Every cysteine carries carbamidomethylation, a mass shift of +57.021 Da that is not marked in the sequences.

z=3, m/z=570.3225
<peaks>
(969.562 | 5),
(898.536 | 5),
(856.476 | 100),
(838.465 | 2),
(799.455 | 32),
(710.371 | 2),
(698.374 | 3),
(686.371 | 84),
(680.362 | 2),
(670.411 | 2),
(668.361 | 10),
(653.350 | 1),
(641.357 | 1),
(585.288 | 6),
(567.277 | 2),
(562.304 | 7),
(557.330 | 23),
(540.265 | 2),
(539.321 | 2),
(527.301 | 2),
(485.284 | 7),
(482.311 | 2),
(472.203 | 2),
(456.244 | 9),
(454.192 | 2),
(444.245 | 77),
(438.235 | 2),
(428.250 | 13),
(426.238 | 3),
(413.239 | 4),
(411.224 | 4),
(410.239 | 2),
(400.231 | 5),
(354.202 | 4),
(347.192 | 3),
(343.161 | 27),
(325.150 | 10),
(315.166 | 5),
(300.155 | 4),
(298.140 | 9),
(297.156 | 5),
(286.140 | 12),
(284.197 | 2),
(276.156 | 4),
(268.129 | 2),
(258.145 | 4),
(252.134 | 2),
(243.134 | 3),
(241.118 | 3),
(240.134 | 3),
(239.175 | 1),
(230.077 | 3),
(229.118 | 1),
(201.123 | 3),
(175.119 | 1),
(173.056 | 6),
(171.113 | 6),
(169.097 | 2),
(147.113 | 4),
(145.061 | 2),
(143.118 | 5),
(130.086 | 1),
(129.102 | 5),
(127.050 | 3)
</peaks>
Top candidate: VTNILDPSHHIPPLR
Match confidence: strong, 90%
Calculated monoisotopic mass: 1707.9420 Da
Error: +2.1 ppm
Cleavages seen: 6 of 14
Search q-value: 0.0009
Precursor neutral mass: 1707.946 Da
Order not fixed by the main ion series: V1-T2, L5-D6, P7-I11, P12-L14
Fragment assignments:
  175.119 y1
  201.123 b2
  297.156 b3-H2O
  298.140 b3-NH3
  315.166 b3
  410.239 b4-H2O
  411.224 b4-NH3
  428.250 b4
  482.311 y4
  527.301 y9++
  641.357 y11++

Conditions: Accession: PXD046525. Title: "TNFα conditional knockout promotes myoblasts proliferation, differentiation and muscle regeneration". Organism(s): Mus musculus. Sample conditions: material: primary myoblasts; genotype: floxed control (Tnf flox); time: 2 days differentiation; extract: cytoplasmic protein fraction. Protease: trypsin. Fragmentation by HCD; spectra measured on Orbitrap Exploris 480.